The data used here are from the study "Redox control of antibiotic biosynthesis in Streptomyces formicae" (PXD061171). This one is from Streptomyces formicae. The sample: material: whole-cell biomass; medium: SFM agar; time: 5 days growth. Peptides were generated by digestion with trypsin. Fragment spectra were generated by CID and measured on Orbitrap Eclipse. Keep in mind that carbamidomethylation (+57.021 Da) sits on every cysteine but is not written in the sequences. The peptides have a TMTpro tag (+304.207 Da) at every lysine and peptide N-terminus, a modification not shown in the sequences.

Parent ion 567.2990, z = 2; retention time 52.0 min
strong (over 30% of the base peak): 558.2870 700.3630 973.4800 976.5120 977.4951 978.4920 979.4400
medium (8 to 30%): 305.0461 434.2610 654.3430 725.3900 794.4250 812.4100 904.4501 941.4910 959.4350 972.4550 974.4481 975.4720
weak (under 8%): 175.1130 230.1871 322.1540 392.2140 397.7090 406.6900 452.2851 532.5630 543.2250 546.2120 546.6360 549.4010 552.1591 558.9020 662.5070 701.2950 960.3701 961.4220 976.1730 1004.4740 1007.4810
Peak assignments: y1 175.1130, y5²⁺ 322.1540, b1 434.2610, p-H2O²⁺ 558.2870, b3 654.3430, y6 700.3630, b4 725.3900, b5-H2O 794.4250, b5 812.4100, b6-H2O 941.4910
Candidate sequences:
* EGYASFR | confident
PTMs: only the fixed ones
Elemental formula: C45[13C]7H77N11[15N]2O15
Theoretical neutral mass: 1132.5838 Da
Cleavages seen: 6 of 6
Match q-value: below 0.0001
Protein: exo-alpha-sialidase (KY5_2262c, A0A291Q664)
Position in protein: 14-20
Measured neutral mass: 1132.583 Da